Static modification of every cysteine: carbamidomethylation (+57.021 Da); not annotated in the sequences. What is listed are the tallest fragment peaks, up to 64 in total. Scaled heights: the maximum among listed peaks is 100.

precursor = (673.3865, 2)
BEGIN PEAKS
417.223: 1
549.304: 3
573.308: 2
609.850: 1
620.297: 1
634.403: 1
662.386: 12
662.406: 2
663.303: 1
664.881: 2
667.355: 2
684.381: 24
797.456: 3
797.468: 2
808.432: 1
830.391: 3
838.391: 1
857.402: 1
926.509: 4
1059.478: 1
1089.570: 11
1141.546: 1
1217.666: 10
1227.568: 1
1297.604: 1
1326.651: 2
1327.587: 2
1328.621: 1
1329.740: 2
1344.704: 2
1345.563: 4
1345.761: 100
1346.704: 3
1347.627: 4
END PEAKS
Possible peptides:
- KKYEIPGIGGQR (prob. 99%)
Chemical formula: C60H100N18O17
Intensity explained: 80%
Cleavages seen: 6 of 11
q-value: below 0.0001
Measured neutral mass: 1344.758 Da
Stretches of unproven order: P6-I8, G9-R12
Assigned peaks:
  1345.761 p
  684.381 y7
  662.386 b5
  1089.570 y10
  1217.666 y11
  926.509 y9
  549.304 b4
  797.468 y8
  667.355 y7-NH3
  417.223 y4

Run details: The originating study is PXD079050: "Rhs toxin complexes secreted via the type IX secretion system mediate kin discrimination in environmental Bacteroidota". The origin of the sample is Chryseobacterium nematophagum. Sample details: material: culture supernatant (secreted proteins); time: overnight culture; extract: TCA precipitation. Digestion: trypsin. Analysis was carried out on timsTOF HT.